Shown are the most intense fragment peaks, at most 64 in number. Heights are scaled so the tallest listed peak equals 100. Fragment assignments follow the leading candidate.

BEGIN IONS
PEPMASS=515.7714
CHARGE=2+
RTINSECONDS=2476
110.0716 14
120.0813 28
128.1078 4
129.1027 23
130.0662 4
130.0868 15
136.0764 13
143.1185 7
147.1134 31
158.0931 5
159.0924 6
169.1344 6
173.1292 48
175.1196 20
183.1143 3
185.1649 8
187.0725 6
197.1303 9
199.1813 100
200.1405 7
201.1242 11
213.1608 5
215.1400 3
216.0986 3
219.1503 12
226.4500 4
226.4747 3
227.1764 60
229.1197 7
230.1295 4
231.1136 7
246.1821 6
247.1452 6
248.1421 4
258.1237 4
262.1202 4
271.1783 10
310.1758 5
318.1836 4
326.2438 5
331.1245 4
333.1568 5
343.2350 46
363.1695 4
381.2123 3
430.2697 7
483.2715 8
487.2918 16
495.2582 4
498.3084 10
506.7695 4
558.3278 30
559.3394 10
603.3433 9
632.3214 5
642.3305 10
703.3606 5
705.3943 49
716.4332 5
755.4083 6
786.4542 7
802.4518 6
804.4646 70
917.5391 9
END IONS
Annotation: immonium F 120.0813, y1-H2O 129.1027, y1-NH3 130.0868, immonium Y 136.0764, y1 147.1134, a2 248.1421, b2-H2O 258.1237, y2 310.1758, y3 381.2123, y4 495.2582, precursor-H2O^2 506.7695, b5-H2O 632.3214, y5 642.3305, b6-H2O 703.3606, y6 755.4083
Proposed peptide: QFLFNAYK [99%]
Mods: none
Calculated monoisotopic mass: 1029.5284 Da
Intensity explained: 19%
Order not shown by the fragments: Q1-F2
Likely also present: IIVFAGSPVK (2+), giving b2 227.1764, y2 246.1821, b3 326.2438, y3 343.2350, y4 430.2697, y5 487.2918, y6 558.3278, y7 705.3943, y8 804.4646

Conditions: For digestion, trypsin was used. Fragmentation = HCD.